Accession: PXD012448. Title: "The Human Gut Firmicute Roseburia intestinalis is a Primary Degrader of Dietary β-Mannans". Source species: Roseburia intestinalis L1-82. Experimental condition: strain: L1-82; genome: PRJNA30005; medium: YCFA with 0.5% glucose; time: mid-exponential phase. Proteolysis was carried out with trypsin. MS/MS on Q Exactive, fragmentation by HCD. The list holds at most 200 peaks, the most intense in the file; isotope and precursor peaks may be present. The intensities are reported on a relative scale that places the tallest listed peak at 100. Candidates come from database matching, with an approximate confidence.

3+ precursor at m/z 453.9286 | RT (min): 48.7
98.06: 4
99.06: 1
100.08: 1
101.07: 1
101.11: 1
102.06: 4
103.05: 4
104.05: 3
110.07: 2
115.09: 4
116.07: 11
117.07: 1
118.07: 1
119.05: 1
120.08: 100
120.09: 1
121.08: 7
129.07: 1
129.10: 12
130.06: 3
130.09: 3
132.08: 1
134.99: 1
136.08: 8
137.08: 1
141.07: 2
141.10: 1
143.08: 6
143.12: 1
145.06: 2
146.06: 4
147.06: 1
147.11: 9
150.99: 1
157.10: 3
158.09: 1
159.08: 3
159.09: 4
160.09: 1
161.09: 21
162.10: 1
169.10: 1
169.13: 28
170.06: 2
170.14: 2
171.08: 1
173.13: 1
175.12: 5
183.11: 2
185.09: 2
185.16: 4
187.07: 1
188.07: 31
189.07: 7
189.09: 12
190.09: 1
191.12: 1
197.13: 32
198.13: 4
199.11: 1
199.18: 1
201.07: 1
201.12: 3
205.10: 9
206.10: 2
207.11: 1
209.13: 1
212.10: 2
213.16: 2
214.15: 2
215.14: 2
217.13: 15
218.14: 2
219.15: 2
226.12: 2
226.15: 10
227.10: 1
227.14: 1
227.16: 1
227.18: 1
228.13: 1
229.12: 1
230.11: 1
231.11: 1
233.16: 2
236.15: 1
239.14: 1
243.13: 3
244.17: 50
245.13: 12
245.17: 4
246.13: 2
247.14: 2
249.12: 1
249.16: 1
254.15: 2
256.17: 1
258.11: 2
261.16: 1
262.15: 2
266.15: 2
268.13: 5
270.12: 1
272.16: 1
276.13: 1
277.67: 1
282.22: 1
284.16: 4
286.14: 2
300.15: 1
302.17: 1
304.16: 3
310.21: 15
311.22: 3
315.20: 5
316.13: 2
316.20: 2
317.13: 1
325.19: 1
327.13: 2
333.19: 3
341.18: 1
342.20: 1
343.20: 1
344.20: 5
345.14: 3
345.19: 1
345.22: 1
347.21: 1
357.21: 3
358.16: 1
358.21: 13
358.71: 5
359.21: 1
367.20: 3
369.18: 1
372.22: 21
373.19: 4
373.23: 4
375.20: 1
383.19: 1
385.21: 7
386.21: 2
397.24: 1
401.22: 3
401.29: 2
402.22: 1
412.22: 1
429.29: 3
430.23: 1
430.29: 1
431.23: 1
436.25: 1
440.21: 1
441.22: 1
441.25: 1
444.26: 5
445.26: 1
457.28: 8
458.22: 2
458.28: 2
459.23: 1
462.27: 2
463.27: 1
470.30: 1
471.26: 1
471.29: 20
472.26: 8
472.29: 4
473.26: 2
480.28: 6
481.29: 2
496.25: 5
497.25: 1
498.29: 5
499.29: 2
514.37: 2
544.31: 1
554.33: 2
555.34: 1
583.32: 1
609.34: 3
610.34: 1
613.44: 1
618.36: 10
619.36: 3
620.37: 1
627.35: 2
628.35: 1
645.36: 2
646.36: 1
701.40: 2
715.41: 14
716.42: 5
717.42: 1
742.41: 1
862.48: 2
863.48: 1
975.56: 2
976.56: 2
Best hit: TSPVLFPFVGAPK, probability 0.99
Formula: C67H102N14O16
Precursor mass error: +3.0 ppm
Backbone bonds with an ion: 11 of 12
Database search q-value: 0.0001
Precursor neutral mass: 1358.764 Da
Residues whose order the peaks leave open: T1-S2
Fragment matches: 101.07 internal GA-CO; 101.11 imm K; 120.08 imm F; 121.08 imm F+i; 129.07 internal GA; 129.10 y1-H2O; 130.09 y1-NH3; 141.10 internal AP-CO; 147.11 y1; 157.10 internal VG; 161.09 a2; 162.10 a2+i; 169.10 internal AP; 169.13 internal PV-CO; 170.14 internal PV-CO+i; 171.08 b2-H2O; 185.09 internal SP; 185.16 internal VL-CO; 189.09 b2; 190.09 b2+i; 197.13 internal PV; 198.13 internal PV+i; 213.16 internal VL; 217.13 internal FP-CO; 218.14 internal FP-CO+i; 219.15 internal FV-CO; 226.12 internal GAP; 226.15 y2-H2O; 227.14 y2-NH3; 227.16 y2-H2O+i; 228.13 internal VGA; 233.16 internal LF-CO; 236.15 y5²⁺; 244.17 y2; 245.13 internal FP; 245.17 y2+i; 246.13 internal FP+i; 247.14 internal FV; 261.16 internal LF; 266.15 internal SPV-H2O; 268.13 b3-H2O; 284.16 internal SPV; 286.14 b3; 304.16 internal FVG; 310.21 internal PVL; 311.22 internal PVL+i; 315.20 y3; 325.19 internal VGAP; 344.20 internal PFV; 357.21 a4; 358.21 y7²⁺; 358.71 y7²⁺+i; 359.21 y7²⁺+2i; 367.20 b4-H2O; 372.22 y4; 373.23 y4+i; 375.20 internal FVGA; 385.21 b4; 386.21 b4+i; 397.24 internal SPVL; 401.22 internal PFVG; 402.22 internal PFVG+i; 457.28 internal PVLF; 458.28 internal PVLF+i; 470.30 a5; 471.29 y5; 472.26 internal PFVGA; 472.29 y5+i; 473.26 internal PFVGA+i; 480.28 b5-H2O; 481.29 b5-H2O+i; 498.29 b5; 499.29 b5+i; 554.33 internal PVLFP; 555.34 internal PVLFP+i; 618.36 y6; 619.36 y6+i; 620.37 y6+2i; 627.35 b6-H2O; 645.36 b6; 646.36 b6+i; 701.40 internal PVLFPF; 715.41 y7; 716.42 y7+i; 717.42 y7+2i; 742.41 b7; 862.48 y8; 863.48 y8+i; 975.56 y9; 976.56 y9+i
Apparently also in the isolation window: ELVFAGMLYASR [z=3] - 175.12 y1; 243.13 b2; 262.15 y2; 333.19 y3; 342.20 b3; 496.25 y4; 609.34 y5